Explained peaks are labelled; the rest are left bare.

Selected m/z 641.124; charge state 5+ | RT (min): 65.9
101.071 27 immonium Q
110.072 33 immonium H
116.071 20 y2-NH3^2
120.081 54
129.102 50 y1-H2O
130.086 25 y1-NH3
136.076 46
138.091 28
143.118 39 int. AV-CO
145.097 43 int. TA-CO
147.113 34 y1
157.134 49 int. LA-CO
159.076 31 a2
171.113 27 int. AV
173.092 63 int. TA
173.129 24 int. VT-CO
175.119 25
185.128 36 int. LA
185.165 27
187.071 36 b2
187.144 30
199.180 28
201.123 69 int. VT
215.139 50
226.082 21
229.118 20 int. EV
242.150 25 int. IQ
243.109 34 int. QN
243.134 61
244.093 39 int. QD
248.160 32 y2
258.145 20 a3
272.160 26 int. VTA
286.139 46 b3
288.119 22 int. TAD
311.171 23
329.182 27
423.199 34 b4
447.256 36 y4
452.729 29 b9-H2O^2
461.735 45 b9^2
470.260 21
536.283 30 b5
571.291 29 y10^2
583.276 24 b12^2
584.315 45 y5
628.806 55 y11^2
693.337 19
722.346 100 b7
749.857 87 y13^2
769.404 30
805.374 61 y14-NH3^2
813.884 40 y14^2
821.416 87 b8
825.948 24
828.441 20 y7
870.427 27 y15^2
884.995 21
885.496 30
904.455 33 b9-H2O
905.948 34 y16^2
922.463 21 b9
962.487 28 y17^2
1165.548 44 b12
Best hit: DAVHIGEVTADGILAIQNQDGQQMIHAQTK
Certainty: almost certain
Modified residues: none; Chemical formula: C135H221N41O47S; Share of listed intensity explained: 76%; Bonds covered: 20 of 29; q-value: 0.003; Organism: Bacillus subtilis

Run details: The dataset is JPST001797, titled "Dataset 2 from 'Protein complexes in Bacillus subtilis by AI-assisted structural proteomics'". Origin (species): Bacillus subtilis subsp. subtilis str. 168. Whole-cell crosslinking mass spectrometry maps protein-protein interactions in Bacillus subtilis. Cells were crosslinked in suspension with the cleavable crosslinker DSSO, lysed, and this dataset covers the cell debris (insoluble) proteome, digested, enriched and fractionated by strong cation exchange and peptide size exclusion chromatography. Interactions were used to validate AlphaFold-Multimer structural models. In-cell DSSO crosslinking, lysis, insoluble debris fraction, tryptic digestion, SCX enrichment/fractionation then peptide SEC; LC-MS/MS on Q Exactive HF with Ultimate 3000 UHPLC. Recorded for this sample: strain: 168; material: cell debris (insoluble fraction); treatment: in-cell crosslinking with DSSO; fraction: SCX 6, SEC 7. Digestion was done with trypsin. The spectra were recorded on Q Exactive HF.